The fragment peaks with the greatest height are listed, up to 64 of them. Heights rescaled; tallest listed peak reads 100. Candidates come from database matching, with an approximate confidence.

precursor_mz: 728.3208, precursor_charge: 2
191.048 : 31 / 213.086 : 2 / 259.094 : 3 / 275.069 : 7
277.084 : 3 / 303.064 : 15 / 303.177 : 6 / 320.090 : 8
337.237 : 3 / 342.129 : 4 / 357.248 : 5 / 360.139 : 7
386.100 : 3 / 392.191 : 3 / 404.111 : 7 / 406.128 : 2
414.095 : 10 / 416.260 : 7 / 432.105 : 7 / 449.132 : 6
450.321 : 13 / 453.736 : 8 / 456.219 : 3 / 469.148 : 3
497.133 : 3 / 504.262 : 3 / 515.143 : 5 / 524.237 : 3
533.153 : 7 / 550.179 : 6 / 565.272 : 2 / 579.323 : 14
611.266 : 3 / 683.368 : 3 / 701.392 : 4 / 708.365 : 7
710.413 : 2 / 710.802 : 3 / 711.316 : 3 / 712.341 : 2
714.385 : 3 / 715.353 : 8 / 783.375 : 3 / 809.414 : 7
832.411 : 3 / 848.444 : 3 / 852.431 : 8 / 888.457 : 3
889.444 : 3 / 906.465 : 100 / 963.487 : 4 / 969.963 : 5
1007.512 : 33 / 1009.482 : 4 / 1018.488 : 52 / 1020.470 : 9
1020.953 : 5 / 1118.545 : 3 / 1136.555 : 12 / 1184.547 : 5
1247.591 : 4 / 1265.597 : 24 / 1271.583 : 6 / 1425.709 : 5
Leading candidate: (carb)-M(ox)EETPTEYLQR
Estimated confidence: high
Other contenders: none
Mods: carbamylation on the N-terminus and oxidation on M1; Mass error: -5.3 ppm; Intensity explained: 55%; Bonds covered: 9 of 10; From protein: ATP-binding cassette sub-family F member 1 (ABCF1, Q8NE71); Neutral mass: 1454.627 Da; Order not shown by the fragments: Q10-R11
Annotated peaks:
m/z 191.048: b1
m/z 259.094: int(EE)
m/z 303.177: y2
m/z 320.090: b2
m/z 342.129: int(EET-18)
m/z 360.139: int(EET)
m/z 416.260: y3
m/z 449.132: b3
m/z 453.736: y7(2+)
m/z 504.262: y8(2+)
m/z 550.179: b4
m/z 579.323: y4
m/z 708.365: y5
m/z 809.414: y6
m/z 888.457: y7-18
m/z 889.444: y7-17
m/z 906.465: y7
m/z 1007.512: y8
m/z 1118.545: y9-18
m/z 1136.555: y9
m/z 1247.591: y10-18
m/z 1265.597: y10

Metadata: The sample analysed here came from Homo sapiens. Experimental condition: strain: BT-474; material: cultured breast cancer cells; extract: full proteome, hydrophilic strong anion exchange fractionation; fraction: 17. Proteins were cut into peptides with trypsin. Fragmentation type: HCD.